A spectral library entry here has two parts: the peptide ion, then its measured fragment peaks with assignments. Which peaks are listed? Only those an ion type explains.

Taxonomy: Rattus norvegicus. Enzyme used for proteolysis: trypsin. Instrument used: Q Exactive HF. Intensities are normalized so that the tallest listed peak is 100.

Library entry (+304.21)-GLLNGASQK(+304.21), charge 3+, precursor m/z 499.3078
917.537   2.09 b7 | 899.521   2.75 b7-H2O | 830.505   9.52 b6
813.479   5.92 b6-NH3 | 802.510   5.79 a6 | 794.469   3.32 y5
759.468   69.43 b5 | 741.457   7.03 b5-H2O | 737.447   2.50 y4
731.472   2.02 a5 | 702.447   27.76 b4 | 674.453   2.54 a4
666.410   41.41 y3 | 649.383   8.66 y3-NH3 | 648.400   2.48 y3-H2O
588.404   84.72 b3 | 579.378   22.22 y2 | 562.351   36.96 y2-NH3
561.367   11.15 y2-H2O | 560.409   5.94 a3 | 475.320   100.00 b2
451.320   79.88 y1 | 447.325   13.37 a2 | 362.236   16.80 b1
360.226   1.88 y4-H2O²⁺ | 333.709   1.57 y3²⁺ | 305.214   11.78 tag ion
285.156   1.90 LNG internal | 243.109   2.28 NGA internal | 228.134   6.76 LN internal
226.163   2.45 y1²⁺ | 216.098   8.93 SQ internal | 198.087   5.65 SQ-H2O internal
172.072   10.42 NG internal | 159.076   1.76 AS internal | 144.077   6.00 NG-CO internal
Match confidence: 99%

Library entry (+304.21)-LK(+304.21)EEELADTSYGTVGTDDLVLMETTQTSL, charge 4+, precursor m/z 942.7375
2727.424   5.97 b20-H2O | 2646.366   12.55 b19 | 2628.354   19.74 b19-H2O
2533.282   35.74 b18 | 2515.271   26.73 b18-H2O | 2418.259   4.57 b17
2400.240   4.54 b17-H2O | 2202.182   13.56 b15 | 2184.170   4.32 b15-H2O
2145.159   25.93 b14 | 2127.148   44.12 b14-H2O | 2046.092   61.04 b13
2028.079   100.00 b13-H2O | 2018.095   11.00 a13 | 1945.043   52.49 b12
1927.032   6.99 b12-H2O | 1888.022   28.17 b11 | 1870.010   44.34 b11-H2O
1860.026   10.21 a11 | 1724.957   73.34 b10 | 1706.946   88.82 b10-H2O
1696.962   6.82 a10 | 1637.925   53.71 b9 | 1619.914   16.58 b9-H2O
1536.877   75.44 b8 | 1421.851   48.56 b7 | 1350.814   43.24 b6
1237.729   34.59 b5 | 1108.686   8.11 b4 | 979.643   4.78 b3
430.230   3.82 y4-H2O | 389.130   8.46 GTDD internal | 331.161   4.73 TTQ internal
320.182   4.38 y3 | 313.151   4.07 TTQ-H2O internal | 261.090   4.72 ME internal
230.114   8.21 TQ internal | 219.134   13.94 y2 | 212.103   3.90 TQ-H2O internal
201.123   4.10 y2-H2O | 189.087   7.21 TS internal | 161.092   4.11 TS-CO internal
159.076   4.05 GT internal | 136.076   26.12 imm. Y
Match confidence: 99%